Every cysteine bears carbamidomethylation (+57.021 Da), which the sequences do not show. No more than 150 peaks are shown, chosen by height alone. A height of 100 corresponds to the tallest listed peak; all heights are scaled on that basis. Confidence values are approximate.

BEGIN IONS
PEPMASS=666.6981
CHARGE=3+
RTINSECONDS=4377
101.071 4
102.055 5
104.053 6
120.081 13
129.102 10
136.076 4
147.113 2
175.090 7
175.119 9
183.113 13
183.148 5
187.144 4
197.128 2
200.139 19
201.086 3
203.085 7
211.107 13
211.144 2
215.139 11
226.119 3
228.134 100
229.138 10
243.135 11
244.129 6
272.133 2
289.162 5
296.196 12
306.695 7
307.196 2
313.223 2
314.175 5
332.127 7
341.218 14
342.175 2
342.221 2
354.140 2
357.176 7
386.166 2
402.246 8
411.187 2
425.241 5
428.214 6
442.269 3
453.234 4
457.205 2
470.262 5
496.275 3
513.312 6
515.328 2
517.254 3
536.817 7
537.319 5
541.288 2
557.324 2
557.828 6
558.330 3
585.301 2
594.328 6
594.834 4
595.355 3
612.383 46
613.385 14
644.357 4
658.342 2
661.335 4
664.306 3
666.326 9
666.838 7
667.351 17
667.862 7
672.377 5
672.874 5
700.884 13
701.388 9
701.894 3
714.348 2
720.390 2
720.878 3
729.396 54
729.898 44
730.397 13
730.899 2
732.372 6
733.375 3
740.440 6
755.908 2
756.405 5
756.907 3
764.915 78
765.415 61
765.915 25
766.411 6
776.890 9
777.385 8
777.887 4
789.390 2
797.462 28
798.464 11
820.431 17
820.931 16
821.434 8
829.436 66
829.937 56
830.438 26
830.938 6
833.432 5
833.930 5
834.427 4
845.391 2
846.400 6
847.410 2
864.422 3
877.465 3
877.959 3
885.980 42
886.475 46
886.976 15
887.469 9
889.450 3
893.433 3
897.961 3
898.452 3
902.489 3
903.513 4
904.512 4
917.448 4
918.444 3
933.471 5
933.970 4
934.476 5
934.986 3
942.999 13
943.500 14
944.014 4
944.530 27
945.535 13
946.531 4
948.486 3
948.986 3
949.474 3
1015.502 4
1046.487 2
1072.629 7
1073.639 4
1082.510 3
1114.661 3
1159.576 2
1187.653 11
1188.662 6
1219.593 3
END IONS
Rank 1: LNIEAGGGVDKFGQPILNR
Confidence: very strong
Modifications: none
Molecular formula: C88H144N26O27
Monoisotopic mass: 1997.0694 Da
Precursor error: +1.5 ppm
Share of listed intensity explained: 79%
Backbone bonds with an ion: 17 of 18
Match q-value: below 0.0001
Interpreted peaks:
228.134	b2
764.915	y15(2+)
829.436	y16(2+)
765.415	y15(2+) isotope
829.937	y16(2+) isotope
729.396	y14(2+)
612.383	y5
886.475	y17(2+) isotope
729.898	y14(2+) isotope
885.980	y17(2+)
797.462	y7
944.530	y8
830.438	y16(2+) 2nd isotope
765.915	y15(2+) 2nd isotope
200.139	a2
820.431	y16-H2O(2+)
820.931	y16-H2O(2+) isotope
886.976	y17(2+) 2nd isotope
613.385	y5 isotope
943.500	y18(2+) isotope
341.218	b3
945.535	y8 isotope
730.397	y14(2+) 2nd isotope
942.999	y18(2+)
211.107	b2-NH3
120.081	imm(F)
700.884	y13(2+)
1187.653	y10
243.135	internal-IE
215.139	internal-IE-CO
798.464	y7 isotope
229.138	b2 isotope
701.388	y13(2+) isotope
175.119	y1
887.469	y17(2+) 3rd isotope
402.246	y3
821.434	y16-H2O(2+) 2nd isotope
536.817	y9(2+)
306.695	y5(2+)
1072.629	y9
357.176	internal-NIE
594.328	y10(2+)
1188.662	y10 isotope
766.411	y15(2+) 3rd isotope
244.129	internal-DK
830.938	y16(2+) 3rd isotope
428.214	internal-NIEA
740.440	y6
537.319	y9(2+) isotope
183.148	internal-PI-CO
672.377	y12(2+)
289.162	y2
102.055	imm(E)
756.405	y15-NH3(2+)
672.874	y12(2+) isotope
470.262	b4
1073.639	y9 isotope
101.071	imm(Q)
594.834	y10(2+) isotope
453.234	b4-NH3
946.531	y8 2nd isotope
226.119	internal-QP
756.907	y15-NH3(2+) isotope
595.355	y5-NH3
877.465	y17-NH3(2+)
720.878	y14-NH3(2+)
201.086	internal-EA
442.269	a4
701.894	y13(2+) 2nd isotope
877.959	y17-NH3(2+) isotope
307.196	y5(2+) isotope
211.144	internal-PI
730.899	y14(2+) 3rd isotope
515.328	y4
272.133	y2-NH3
313.223	a3
720.390	y14-H2O(2+)
342.221	b3 isotope
755.908	y15-H2O(2+)

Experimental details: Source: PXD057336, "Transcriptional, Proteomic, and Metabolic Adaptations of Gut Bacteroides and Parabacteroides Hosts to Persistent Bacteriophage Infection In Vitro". Digestion: trypsin. MS/MS on Orbitrap Exploris 480, fragmentation by HCD.